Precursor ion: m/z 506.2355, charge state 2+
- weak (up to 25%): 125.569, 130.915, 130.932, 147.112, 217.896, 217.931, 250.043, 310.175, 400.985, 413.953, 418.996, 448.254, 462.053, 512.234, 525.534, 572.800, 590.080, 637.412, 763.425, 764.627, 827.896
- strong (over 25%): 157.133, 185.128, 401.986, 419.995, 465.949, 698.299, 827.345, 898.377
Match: LAEGESDYK
Chance of being right: 99%
Modified residues: none
Elemental formula: C43H66N10O18
Explained intensity: 39%
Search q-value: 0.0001
Precursor neutral mass: 1010.456 Da
Order taken from the database: G4-E5, S6-D7
Peak labels: 147.112 y1; 157.133 a2; 185.128 b2; 310.175 y2; 512.234 y4; 698.299 y6; 827.345 y7; 898.377 y8

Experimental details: The sample was taken from Arabidopsis thaliana. Soluble leaf proteins immunoprecipitated with anti-YFP µMACS beads; TCA precipitation, microwave trypsin digestion, optional Phoenix cleanup; nanoAcquity C18 90-min gradient, Q Exactive DDA top12 HCD; MaxQuant. Sample conditions: strain: Col-0; extract: anti-YFP co-immunoprecipitate. Digest: trypsin. Analysis was carried out on Q Exactive. These are deconvoluted peaks, so an ion of higher charge, the precursor included, can appear at its 1+ m/z.